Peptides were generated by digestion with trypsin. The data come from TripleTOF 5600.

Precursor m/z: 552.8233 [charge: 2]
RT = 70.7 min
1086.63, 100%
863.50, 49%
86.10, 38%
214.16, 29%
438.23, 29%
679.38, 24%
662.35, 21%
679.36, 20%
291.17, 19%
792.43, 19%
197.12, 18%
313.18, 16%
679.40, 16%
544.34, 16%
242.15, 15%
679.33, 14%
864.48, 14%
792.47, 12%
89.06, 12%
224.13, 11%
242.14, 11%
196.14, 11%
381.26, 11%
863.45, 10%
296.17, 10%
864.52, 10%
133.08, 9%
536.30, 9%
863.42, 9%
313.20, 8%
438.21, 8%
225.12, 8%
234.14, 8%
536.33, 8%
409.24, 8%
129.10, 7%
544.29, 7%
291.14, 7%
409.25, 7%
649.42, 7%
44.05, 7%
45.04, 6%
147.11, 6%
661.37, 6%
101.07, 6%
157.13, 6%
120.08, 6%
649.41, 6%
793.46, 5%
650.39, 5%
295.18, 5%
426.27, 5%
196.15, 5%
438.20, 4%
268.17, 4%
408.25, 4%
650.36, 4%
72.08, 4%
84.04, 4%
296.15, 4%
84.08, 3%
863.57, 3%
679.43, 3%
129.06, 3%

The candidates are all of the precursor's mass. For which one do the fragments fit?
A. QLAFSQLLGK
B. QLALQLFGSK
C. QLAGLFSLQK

B, sequence QLALQLFGSK.

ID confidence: 99%
Peak annotations: 84.04 Q-NH3 immonium, 84.08 K-NH3 immonium, 86.10 L/I immonium, 101.07 a1, 120.08 F immonium, 129.10 y1-H2O, 147.11 y1, 214.16 a2, 224.13 b2-H2O, 225.12 b2-NH3, 234.14 y2, 242.15 b2, 291.17 y3, 295.18 b3-H2O, 296.17 b3-NH3, 313.18 b3, 408.25 b4-H2O, 409.24 b4-NH3, 426.27 b4, 438.23 y4, 536.33 b5-H2O, 649.41 b6-H2O, 650.39 b6-NH3, 661.37 y6-H2O, 662.35 y6-NH3, 679.38 y6, 792.47 y7, 863.50 y8